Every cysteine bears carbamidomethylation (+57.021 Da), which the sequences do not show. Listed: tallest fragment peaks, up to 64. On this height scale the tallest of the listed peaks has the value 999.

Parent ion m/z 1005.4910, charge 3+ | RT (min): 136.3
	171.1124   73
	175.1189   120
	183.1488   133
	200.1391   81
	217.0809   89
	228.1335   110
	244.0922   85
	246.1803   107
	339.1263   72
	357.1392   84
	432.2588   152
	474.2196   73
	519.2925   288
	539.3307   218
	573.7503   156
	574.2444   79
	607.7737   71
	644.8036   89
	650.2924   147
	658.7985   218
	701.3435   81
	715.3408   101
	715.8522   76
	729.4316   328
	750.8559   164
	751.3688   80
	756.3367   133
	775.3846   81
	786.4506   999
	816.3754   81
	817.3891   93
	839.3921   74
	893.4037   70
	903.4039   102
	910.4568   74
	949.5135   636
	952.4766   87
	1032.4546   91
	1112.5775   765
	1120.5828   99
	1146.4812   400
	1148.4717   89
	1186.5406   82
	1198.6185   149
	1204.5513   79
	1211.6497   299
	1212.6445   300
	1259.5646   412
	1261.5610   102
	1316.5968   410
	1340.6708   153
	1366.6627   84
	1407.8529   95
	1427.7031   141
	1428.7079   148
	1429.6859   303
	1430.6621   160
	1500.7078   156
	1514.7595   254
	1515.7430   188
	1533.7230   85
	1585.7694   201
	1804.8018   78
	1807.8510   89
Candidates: {"MYSHPSLSENIGIASSEVYYGPISWVK": 0.99}
Calculated mass: 3013.4532 Da; Matched intensity: 72%; Backbone bonds with an ion: 18 of 26; Measured neutral mass: 3013.451 Da; Order taken from the database: M1-L7, P22-I23, V26-K27
What each peak is: {"246.1803": "y2", "432.2588": "y3", "519.2925": "y4", "729.4316": "y6", "786.4506": "y7", "949.5135": "y8", "1112.5775": "y9", "1211.6497": "y10", "1340.6708": "y11", "1427.7031": "y12", "1514.7595": "y13", "1585.7694": "y14", "816.3754": "b7", "903.4039": "b8", "1032.4546": "b9", "1146.4812": "b10", "573.7503": "b10^2+", "1259.5646": "b11", "1316.5968": "b12", "658.7985": "b12^2+", "1429.6859": "b13", "715.3408": "b13^2+", "1500.7078": "b14", "750.8559": "b14^2+", "650.2924": "b12-NH3^2+", "893.4037": "b17-H2O^2+", "171.1124": "internal-IG", "200.1391": "internal-NI-CO", "217.0809": "internal-SE", "228.1335": "internal-NI", "244.0922": "internal-EN", "1212.6445": "y10 M+1", "1428.7079": "y12 M+1"}

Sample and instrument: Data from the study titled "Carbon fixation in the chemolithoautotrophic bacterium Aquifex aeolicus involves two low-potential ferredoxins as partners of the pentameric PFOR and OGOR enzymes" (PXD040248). The origin of the sample is Aquifex aeolicus. Conditions of this sample: strain: VF5; material: cells; medium: SME mineral medium with thiosulfate under H2/CO2; time: late exponential phase; extract: total protein extract (5% SDS), S-Trap digestion. Protein digestion was performed with trypsin. The instrument was Q Exactive, and the fragmentation method was HCD.